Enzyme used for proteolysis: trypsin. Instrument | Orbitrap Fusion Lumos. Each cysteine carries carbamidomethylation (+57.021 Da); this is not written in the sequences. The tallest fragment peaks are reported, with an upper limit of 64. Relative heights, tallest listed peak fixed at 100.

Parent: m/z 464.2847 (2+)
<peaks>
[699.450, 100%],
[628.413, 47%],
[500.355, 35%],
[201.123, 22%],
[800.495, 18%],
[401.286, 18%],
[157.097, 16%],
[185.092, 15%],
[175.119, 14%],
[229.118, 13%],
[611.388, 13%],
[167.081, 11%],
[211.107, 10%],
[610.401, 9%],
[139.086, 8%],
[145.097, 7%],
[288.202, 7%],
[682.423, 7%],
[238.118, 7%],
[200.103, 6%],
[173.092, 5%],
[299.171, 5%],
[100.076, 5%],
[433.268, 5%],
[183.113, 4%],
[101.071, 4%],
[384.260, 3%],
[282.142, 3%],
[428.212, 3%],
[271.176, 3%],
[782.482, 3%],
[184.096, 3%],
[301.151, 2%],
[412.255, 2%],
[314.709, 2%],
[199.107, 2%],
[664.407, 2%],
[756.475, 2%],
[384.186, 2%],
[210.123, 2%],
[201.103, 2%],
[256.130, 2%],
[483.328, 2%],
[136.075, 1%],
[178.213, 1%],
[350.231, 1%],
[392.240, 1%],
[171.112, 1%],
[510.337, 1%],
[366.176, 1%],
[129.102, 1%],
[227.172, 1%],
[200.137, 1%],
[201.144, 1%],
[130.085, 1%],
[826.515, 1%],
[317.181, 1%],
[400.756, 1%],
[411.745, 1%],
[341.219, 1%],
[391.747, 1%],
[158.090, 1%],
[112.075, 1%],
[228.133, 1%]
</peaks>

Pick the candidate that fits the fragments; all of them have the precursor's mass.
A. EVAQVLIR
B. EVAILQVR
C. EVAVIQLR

Option: A; peptide: EVAQVLIR.

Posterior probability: 0.99
Annotation: imm(Q) (101.071), y1-NH3 (158.090), internal VA (171.112), y1 (175.119), internal AQ (200.103), internal QV-CO (200.137), a2 (201.123), b2-H2O (211.107), internal QV (228.133), b2 (229.118), y2-NH3 (271.176), b3-H2O (282.142), y2 (288.202), internal VAQ (299.171), y5²⁺ (314.709), internal QVL (341.219), y6²⁺ (350.231), y3-NH3 (384.260), y3 (401.286), internal AQVL (412.255), b4 (428.212), y4-NH3 (483.328), y4 (500.355), y5-NH3 (611.388), y5 (628.413), y6-NH3 (682.423), y6 (699.450)